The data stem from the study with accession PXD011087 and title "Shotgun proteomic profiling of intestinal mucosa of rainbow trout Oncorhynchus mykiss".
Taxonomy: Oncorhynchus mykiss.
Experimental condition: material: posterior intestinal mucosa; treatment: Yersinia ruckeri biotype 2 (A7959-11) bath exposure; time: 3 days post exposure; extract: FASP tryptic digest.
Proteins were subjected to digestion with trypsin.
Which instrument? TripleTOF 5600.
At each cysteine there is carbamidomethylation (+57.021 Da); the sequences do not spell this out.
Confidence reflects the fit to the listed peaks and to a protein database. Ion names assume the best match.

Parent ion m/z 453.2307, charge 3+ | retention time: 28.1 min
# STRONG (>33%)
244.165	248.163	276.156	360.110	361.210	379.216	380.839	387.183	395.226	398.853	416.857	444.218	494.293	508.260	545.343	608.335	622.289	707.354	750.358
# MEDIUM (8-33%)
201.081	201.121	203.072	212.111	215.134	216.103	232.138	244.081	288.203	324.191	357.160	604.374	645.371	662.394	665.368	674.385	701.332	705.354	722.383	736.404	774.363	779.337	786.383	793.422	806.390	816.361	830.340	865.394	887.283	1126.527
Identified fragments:
ion	m/z
y(2)+	248.163
y(3)+	395.226
y(4)+	494.293
y(5)+	608.335
y(6)+	736.404
b(3)+	379.216
b(4)+	508.260
b(5)+	622.289
b(6)+	750.358
Candidate sequences:
  HIQENQNVFTK (prob. 99%)
Mods: none; Monoisotopic mass: 1356.6786 Da; Error: -6.1 ppm